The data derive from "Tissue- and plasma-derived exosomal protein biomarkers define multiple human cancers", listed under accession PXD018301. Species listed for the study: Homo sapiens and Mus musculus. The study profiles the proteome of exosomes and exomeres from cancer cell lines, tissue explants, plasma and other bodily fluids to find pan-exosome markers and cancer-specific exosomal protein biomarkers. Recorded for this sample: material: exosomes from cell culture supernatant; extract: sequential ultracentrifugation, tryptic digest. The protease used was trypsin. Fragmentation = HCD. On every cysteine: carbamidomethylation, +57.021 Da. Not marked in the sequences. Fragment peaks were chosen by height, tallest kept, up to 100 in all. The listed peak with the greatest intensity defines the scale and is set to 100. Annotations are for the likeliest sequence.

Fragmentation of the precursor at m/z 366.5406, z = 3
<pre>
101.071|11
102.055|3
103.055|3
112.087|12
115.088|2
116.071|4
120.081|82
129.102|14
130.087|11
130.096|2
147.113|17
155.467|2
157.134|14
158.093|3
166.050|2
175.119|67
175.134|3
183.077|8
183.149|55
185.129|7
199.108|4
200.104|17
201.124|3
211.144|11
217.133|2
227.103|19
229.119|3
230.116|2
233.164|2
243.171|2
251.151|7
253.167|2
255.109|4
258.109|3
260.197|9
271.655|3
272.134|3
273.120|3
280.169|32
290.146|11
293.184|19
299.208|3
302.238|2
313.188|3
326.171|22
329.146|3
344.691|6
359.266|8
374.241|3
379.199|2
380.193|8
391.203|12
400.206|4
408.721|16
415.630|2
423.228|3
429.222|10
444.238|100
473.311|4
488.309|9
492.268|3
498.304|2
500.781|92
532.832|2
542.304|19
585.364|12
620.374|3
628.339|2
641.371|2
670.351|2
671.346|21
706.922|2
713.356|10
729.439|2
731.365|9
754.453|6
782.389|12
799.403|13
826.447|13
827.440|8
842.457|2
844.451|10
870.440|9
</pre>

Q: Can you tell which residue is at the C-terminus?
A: R (arginine).

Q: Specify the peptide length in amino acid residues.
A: 9 residues.

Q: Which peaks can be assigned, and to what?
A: 175.119: y1 +R | 290.146: y2 +D | 280.169: y4++ +LR | 344.691: y5++ +E | 408.721: y6++ +Q | 444.238: y7++ +A | 500.781: y8++ +L | 211.144: b2 +PL | 158.093: y1-NH3 | 272.134: y2-H2O | 273.120: y2-NH3 | 429.222: y3-NH3 | 542.304: y4-NH3 | 271.655: y4-NH3++ | 671.346: y5-NH3 | 799.403: y6-NH3 | 400.206: y6-NH3++ | 870.440: y7-NH3 | 492.268: y8-NH3++ | 183.149: a2 | 157.134: LA-CO internal | 185.129: LA internal | 200.104: AQ internal | 230.116: QE-CO internal | 258.109: QE internal | 313.188: LAQ internal | 329.146: AQE internal | 101.071: imm Q | 102.055: imm E | 112.087: imm R-NH3

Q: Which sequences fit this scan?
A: PLAQELRDR [99%]

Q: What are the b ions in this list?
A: b2.